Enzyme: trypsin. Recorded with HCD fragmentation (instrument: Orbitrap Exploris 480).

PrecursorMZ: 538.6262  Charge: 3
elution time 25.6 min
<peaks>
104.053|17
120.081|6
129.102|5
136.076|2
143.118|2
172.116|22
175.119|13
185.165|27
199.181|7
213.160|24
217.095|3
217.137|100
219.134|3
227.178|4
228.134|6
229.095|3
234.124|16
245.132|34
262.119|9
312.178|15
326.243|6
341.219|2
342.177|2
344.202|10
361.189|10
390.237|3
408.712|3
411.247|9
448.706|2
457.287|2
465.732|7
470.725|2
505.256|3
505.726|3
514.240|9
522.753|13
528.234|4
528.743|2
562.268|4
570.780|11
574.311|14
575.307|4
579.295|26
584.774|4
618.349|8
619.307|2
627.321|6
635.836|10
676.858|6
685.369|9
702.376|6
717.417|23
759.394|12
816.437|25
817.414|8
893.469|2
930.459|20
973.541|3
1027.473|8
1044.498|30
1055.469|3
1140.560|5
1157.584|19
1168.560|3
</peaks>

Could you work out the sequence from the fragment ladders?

With m/z 538.6262 and charge 3+, the precursor has a neutral mass of 1612.857 Da.

y series (read from the C-terminus; start 19.018, water plus a proton):
y1 175.119: +156.101 = R
y2 312.178: +137.059 = H
y3 411.247: +99.069 = V
y4 574.311: +163.064 = Y
y5 702.376: +128.065 = Q
y6 759.394: +57.018 = G
y8 930.459: +171.065 = possibly G + N
y9 1044.498: +114.039 = N
y10 1157.584: +113.086 = L/I
Delta mass, final y ion to intact peptide (MH+): 456.28 = an unresolved gap

b ladder (N-terminus first), start = proton (1.007):
b2 245.132: +244.125 = possibly F + P, or L/I + M
b3 344.202: +99.070 = V
b4 457.287: +113.085 = L/I

Reading, N- to C-terminus: [gap 244.125]VLLN[gap 171.065]GQYVHR (unresolved stretches are given as masses). Any L could be I.

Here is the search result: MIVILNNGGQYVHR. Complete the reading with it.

MI weighs 244.125, for the gap of 244.125.
NG weighs 171.064, for the gap of 171.065.
Calculated mass 1612.851 Da; observed 1612.857 Da.

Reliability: very strong, 99%
What each peak is: M immonium = 104.05, Y immonium = 136.08, y1 = 175.12, internal IV-CO = 185.17, internal IL-CO = 199.18, internal IV = 213.16, a2 = 217.14, internal IL = 227.18, internal LN = 228.13, internal NN = 229.10, b2 = 245.13, y2 = 312.18, internal IVI = 326.24, internal ILN = 341.22, internal LNN = 342.18, b3 = 344.20, y7²⁺ = 408.71, y3 = 411.25, b4 = 457.29, y8²⁺ = 465.73, y9-NH3²⁺ = 514.24, y9²⁺ = 522.75, y10-NH3²⁺ = 570.78, y4 = 574.31, y10²⁺ = 579.30, y11-NH3²⁺ = 627.32, y11²⁺ = 635.84, y12-NH3²⁺ = 676.86, y12²⁺ = 685.37, y5 = 702.38, y6 = 759.39, y8 = 930.46, y9-NH3 = 1027.47, y9 = 1044.50, y10-NH3 = 1140.56, y10 = 1157.58
Another precursor seems to contribute: NFVVIDGSVK [z=2] - b2 = 262.12, b3 = 361.19, y4 = 390.24, y6 = 618.35, y7 = 717.42